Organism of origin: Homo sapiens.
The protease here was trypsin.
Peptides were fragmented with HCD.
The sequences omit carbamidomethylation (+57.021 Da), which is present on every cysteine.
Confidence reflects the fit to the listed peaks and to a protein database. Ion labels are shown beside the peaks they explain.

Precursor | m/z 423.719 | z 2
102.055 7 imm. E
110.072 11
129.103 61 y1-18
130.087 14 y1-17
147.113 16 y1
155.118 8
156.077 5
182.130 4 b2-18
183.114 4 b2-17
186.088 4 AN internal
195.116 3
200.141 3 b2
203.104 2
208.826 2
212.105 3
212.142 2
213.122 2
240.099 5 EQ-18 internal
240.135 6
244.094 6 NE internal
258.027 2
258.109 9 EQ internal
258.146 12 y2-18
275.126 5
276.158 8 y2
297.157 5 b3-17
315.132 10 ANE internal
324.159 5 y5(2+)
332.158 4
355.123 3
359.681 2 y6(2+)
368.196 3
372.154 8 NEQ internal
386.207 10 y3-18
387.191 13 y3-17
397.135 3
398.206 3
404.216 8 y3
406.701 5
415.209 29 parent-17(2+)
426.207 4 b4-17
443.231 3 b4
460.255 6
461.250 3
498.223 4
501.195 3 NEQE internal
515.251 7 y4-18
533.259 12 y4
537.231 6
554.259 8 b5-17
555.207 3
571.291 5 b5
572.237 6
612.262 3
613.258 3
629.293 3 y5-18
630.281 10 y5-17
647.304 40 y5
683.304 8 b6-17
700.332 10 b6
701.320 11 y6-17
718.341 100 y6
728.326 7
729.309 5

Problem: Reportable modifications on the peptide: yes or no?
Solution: No reportable modification.

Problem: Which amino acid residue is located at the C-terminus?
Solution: Lysine, symbol K.

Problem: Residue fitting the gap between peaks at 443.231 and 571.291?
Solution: Subtraction gives 128.060, which matches the residue mass of glutamine (Q) (128.059).

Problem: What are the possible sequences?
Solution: KANEQEK (99%)

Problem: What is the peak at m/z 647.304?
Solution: The peak at m/z 647.304 is y5: the last 5 residues (NEQEK), charge 1+.